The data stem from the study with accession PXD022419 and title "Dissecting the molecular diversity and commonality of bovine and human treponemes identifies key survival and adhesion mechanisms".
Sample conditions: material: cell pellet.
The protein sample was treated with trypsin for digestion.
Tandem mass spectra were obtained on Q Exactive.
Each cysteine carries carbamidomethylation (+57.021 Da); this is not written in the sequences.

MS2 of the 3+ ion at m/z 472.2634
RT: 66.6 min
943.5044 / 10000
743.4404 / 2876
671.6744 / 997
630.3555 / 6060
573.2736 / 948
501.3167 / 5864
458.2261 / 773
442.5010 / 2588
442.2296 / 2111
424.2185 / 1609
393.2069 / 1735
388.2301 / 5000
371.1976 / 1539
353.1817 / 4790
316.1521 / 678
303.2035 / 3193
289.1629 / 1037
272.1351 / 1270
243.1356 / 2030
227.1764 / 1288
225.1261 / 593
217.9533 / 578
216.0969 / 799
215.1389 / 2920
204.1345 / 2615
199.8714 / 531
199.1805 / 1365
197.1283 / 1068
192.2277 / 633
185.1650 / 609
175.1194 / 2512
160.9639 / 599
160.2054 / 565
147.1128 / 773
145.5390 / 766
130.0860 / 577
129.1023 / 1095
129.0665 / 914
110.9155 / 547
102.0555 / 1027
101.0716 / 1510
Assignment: EIQAMVLEIVNR
Probability: 99%
Modified residues: none; Formula: C61H107N17O19S; Monoisotopic mass: 1413.7650 Da; Error: +2.4 ppm; Intensity explained: 55%; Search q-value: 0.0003; Protein: Dicarboxylate/amino acid:cation symporter (HMPREF9195_02032, A0AA87NQA9); Residues: 159-170; Order not shown by the fragments: E1-I2
Explained peaks:
943.5044 / 10000 = unassigned
743.4404 / 2876 = y6
671.6744 / 997 = unassigned
630.3555 / 6060 = y5
573.2736 / 948 = b5
501.3167 / 5864 = y4
458.2261 / 773 = unassigned
442.5010 / 2588 = unassigned
442.2296 / 2111 = b4
424.2185 / 1609 = b4-H2O
393.2069 / 1735 = unassigned
388.2301 / 5000 = y3
371.1976 / 1539 = b3
353.1817 / 4790 = b3-H2O
316.1521 / 678 = unassigned
303.2035 / 3193 = unassigned
289.1629 / 1037 = y2
272.1351 / 1270 = y2-NH3
243.1356 / 2030 = b2
227.1764 / 1288 = unassigned
225.1261 / 593 = b2-H2O
217.9533 / 578 = unassigned
216.0969 / 799 = unassigned
215.1389 / 2920 = a2
204.1345 / 2615 = unassigned
199.8714 / 531 = unassigned
199.1805 / 1365 = unassigned
197.1283 / 1068 = unassigned
192.2277 / 633 = unassigned
185.1650 / 609 = unassigned
175.1194 / 2512 = y1
160.9639 / 599 = unassigned
160.2054 / 565 = unassigned
147.1128 / 773 = unassigned
145.5390 / 766 = unassigned
130.0860 / 577 = unassigned
129.1023 / 1095 = unassigned
129.0665 / 914 = unassigned
110.9155 / 547 = unassigned
102.0555 / 1027 = a1
101.0716 / 1510 = imm(Q)